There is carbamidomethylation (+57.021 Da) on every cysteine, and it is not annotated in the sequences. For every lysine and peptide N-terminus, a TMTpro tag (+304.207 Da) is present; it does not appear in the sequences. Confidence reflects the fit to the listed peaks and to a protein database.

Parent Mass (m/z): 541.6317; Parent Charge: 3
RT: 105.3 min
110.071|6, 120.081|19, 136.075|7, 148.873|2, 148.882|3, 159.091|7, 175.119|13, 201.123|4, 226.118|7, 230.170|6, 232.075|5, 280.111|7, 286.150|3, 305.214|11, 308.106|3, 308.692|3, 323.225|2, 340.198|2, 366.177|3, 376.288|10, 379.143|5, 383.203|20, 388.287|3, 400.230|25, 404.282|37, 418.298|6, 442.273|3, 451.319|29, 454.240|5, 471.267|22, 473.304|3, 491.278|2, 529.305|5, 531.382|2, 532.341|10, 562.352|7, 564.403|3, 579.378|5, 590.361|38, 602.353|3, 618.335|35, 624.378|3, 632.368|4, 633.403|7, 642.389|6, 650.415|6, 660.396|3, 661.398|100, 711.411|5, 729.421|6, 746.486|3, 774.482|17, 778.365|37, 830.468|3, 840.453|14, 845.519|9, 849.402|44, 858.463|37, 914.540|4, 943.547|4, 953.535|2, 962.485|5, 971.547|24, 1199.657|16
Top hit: VWAIACFAPQR - 0.99
Molecular formula: C69[13C]7H116N18[15N]2O17S
Monoisotopic mass: 1621.8724 Da
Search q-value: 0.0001
Precursor neutral mass: 1621.873 Da
Annotated peaks: {"661.398": "b3", "849.402": "y7", "590.361": "b2", "404.282": "b1", "778.365": "y6", "618.335": "y5", "400.230": "y3", "471.267": "y4", "383.203": "y3-NH3", "120.081": "imm(F)", "774.482": "b4", "175.119": "y1", "305.214": "whole tag", "376.288": "a1", "845.519": "b5", "159.091": "imm(W)", "226.118": "PQ internal", "280.111": "CF-CO internal", "633.403": "a3", "379.143": "ACF internal", "962.485": "y8", "232.075": "AC internal", "454.240": "y4-NH3", "308.106": "CF internal", "746.486": "a4", "286.150": "y2-NH3"}

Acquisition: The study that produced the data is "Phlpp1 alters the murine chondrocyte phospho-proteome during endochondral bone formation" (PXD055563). This sample is of Mus musculus origin. Conditions of this sample: material: chondrocytes; extract: total protein (unenriched); fraction: 12. Cleaved with trypsin. The peptides were measured on Orbitrap Fusion Lumos.